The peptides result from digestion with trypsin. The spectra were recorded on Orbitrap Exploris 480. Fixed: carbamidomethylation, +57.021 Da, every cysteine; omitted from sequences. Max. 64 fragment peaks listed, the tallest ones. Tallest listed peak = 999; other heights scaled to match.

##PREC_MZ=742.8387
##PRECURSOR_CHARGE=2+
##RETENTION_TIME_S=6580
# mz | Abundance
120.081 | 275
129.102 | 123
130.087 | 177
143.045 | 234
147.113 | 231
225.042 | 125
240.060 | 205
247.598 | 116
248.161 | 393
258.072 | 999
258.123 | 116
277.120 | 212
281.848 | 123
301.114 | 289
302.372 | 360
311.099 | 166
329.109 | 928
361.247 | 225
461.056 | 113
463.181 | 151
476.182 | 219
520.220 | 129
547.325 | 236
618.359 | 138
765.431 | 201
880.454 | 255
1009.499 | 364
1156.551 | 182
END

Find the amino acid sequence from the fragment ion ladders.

The precursor at m/z 742.8387, charge 2+, has a neutral mass of 1483.663 Da.

Reading from the C-terminal end, the y series starts at water plus a proton (19.018):
y1 147.113: +128.095 = K
y2 248.161: +101.048 = T
y3 361.247: +113.086 = L/I
y4 547.325: +186.078 = W
y5 618.359: +71.034 = A
y6 765.431: +147.072 = F
y7 880.454: +115.023 = D
y8 1009.499: +129.045 = E
From the final y ion to the whole peptide (MH+): 475.17 = unidentified residues

b ions in order from the N-terminus, measured from a proton (1.007):
b1 143.045: +142.038 = N with the terminal +27.99
b2 258.072: +115.027 = D
b3 329.109: +71.037 = A
b4 476.182: +147.073 = F

Record: peptide [+27.9949]-NDAFEDFAWLTK, matched; mass 1483.662 Da, calculated. The mass differences alone cannot distinguish L from I.

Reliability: good
Assignments:
y1	147.113
y2	248.161
y3	361.247
y4	547.325
y5	618.359
y6	765.431
y7	880.454
y8	1009.499
b1	143.045
b2	258.072
b3	329.109
b4	476.182
y1-H2O	129.102
y1-NH3	130.087
b2-H2O	240.060
b3-H2O	311.099
a3	301.114
int. AW	258.123
int. FE	277.120
int. DAFE	463.181
int. DFAW	520.220
imm. F	120.081